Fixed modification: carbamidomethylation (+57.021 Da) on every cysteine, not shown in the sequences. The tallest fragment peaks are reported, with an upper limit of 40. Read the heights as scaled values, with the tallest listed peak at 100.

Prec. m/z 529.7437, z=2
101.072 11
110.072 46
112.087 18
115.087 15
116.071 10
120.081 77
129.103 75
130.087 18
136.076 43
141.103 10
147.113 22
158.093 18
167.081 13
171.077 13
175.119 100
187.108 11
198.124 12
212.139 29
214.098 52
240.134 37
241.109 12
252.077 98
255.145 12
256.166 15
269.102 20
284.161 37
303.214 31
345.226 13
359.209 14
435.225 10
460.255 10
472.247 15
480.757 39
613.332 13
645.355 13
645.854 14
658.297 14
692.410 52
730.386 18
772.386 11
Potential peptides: none found
Measured neutral mass: 1057.473 Da

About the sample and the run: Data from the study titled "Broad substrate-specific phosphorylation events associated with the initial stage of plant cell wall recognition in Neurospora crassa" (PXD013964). Taxonomy: Neurospora crassa. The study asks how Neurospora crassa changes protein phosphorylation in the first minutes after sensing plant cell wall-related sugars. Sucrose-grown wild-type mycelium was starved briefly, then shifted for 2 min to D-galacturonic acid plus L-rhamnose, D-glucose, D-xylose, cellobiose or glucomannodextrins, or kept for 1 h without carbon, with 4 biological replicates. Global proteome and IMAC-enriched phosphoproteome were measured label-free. Conditions of this sample: strain: FGSC 2489; genotype: wild type; medium: Vogel's salts, pre-grown on 2% sucrose; treatment: D-glucose; dose: 2 mM; time: 2 minute; extract: IMAC phosphopeptide enrichment. Spectra from Q Exactive.